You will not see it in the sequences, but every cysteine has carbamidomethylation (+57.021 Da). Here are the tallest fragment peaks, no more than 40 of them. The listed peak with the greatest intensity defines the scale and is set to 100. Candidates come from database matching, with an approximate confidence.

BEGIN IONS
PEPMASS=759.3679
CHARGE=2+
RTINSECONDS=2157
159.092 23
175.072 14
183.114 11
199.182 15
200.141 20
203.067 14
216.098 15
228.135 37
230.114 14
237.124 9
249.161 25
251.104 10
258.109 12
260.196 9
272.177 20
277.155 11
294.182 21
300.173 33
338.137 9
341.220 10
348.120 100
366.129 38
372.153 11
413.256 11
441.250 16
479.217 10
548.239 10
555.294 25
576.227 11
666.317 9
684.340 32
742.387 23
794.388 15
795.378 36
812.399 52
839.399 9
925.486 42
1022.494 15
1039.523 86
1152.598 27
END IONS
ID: DSYLNIQENFFK
Reliability: confident
Elemental formula: C70H100N16O22; Mass error: +0.9 ppm; Intensity explained: 77%; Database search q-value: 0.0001; Observed mass: 1516.721 Da
Identified fragments: a2 at 175.072 | int LN-28 at 200.141 | b2 at 203.067 | int LN at 228.135 | int QE-28 at 230.114 | int SY at 251.104 | int QE at 258.109 | y2-17 at 277.155 | y2 at 294.182 | a3 at 338.137 | int LNI at 341.220 | b3-18 at 348.120 | b3 at 366.129 | int QEN at 372.153 | y3 at 441.250 | b4 at 479.217 | y4 at 555.294 | b5-17 at 576.227 | y5-18 at 666.317 | y5 at 684.340 | y6-18 at 794.388 | y6-17 at 795.378 | y6 at 812.399 | y7 at 925.486 | y8-17 at 1022.494 | y8 at 1039.523 | y9 at 1152.598

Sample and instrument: Experimental condition: organism: Plasmodium falciparum; strain: NF54; extract: streptavidin pull-down of biotinylated proteins; method: nanoLC-MS/MS Orbitrap Exploris 480 DDA positive mode. The proteins were cleaved with trypsin. Spectra were acquired by HCD fragmentation.